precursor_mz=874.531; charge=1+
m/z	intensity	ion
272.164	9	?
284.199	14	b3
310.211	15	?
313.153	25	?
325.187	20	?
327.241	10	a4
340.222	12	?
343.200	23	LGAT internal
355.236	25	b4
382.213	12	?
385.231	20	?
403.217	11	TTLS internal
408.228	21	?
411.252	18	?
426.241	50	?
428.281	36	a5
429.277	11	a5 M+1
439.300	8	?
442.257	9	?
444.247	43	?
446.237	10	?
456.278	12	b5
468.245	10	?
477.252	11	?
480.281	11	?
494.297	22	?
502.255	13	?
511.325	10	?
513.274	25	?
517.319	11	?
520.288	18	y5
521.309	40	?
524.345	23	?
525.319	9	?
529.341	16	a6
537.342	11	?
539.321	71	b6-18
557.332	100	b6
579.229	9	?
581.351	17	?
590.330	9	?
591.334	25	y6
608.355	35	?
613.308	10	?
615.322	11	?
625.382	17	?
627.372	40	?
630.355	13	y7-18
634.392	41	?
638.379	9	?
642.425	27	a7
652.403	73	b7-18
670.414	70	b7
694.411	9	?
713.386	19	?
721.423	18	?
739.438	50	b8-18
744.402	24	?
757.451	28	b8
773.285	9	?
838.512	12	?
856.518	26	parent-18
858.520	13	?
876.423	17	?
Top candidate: ILGATTLSV
Match confidence: 0.99
Modifications: none | Explained intensity: 46% | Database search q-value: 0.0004 | Protein match: All-trans retinoic acid-induced differentiation factor (ATRAID, Q6UW56) | Species: Homo sapiens | Residues the ladder does not order: I1-G3

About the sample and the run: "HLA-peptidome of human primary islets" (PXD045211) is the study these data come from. organism=Homo sapiens. Conditions of this sample: material: pancreatic islets; clinical group: non-diabetic donor; treatment: none (untreated); extract: HLA class I-bound peptides (W6/32 immunoprecipitation). Protease: none. Source instrument: timsTOF SCP.